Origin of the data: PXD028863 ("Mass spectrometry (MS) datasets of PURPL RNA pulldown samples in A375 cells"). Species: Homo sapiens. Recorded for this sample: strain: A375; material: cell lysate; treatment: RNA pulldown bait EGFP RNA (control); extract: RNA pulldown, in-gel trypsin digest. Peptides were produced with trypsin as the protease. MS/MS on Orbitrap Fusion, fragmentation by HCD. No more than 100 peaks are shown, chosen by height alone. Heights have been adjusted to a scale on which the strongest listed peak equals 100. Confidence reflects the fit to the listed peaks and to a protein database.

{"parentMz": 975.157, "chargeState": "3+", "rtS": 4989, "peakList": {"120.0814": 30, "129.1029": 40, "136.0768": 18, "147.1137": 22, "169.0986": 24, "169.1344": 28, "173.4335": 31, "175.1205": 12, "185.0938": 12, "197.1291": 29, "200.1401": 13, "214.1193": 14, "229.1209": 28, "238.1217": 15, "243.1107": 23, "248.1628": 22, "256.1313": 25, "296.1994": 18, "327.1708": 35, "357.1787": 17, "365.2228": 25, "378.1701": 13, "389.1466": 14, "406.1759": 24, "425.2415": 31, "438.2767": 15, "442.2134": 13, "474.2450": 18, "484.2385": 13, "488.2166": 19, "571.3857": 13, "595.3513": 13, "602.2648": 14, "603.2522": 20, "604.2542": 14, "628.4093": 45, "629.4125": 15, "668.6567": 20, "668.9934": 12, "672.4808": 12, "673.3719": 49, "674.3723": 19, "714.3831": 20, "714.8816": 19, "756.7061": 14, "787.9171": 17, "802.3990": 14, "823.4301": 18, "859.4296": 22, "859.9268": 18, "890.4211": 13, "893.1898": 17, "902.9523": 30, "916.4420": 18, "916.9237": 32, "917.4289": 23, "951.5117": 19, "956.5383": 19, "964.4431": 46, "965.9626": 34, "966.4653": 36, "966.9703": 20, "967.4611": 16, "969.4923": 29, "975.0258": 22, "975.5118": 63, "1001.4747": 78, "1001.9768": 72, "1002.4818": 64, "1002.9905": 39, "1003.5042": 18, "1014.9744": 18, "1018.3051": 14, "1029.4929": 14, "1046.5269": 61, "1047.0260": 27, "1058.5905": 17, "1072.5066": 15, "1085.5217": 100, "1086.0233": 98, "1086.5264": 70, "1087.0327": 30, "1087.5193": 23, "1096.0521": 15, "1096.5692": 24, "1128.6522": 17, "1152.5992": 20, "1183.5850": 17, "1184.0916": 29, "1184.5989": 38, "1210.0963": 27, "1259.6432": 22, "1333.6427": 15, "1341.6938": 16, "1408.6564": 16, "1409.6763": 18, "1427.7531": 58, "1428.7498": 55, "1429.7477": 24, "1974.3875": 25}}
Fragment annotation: y(1) 147.11; y(6) 673.37; y(7) 802.40; y(16)++ 859.43; y(17)++ 902.95; y(20)++ 1046.53; y(21)++ 1096.05; y(22)++ 1152.60; y(23)++ 1210.10; y(24)++ 1259.64; b(2) 243.11; b(3) 406.18; y(1)-H2O 129.10; b(3)-NH3 389.15; b(4)-NH3 488.22; b(5)-H2O 602.26; b(5)-NH3 603.25; parent-NH3+++ 969.49; imm Y 136.08; b(5)-NH3 isotope 604.25; y(6) isotope 674.37; y(16)++ isotope 859.93; y(20)++ isotope 1047.03
Potential peptides:
1) QNYVDLVSSLSPSLESSSQ[Deamidated]VEPGTDRK (prob. 75%)
Precursor neutral mass: 2922.449 Da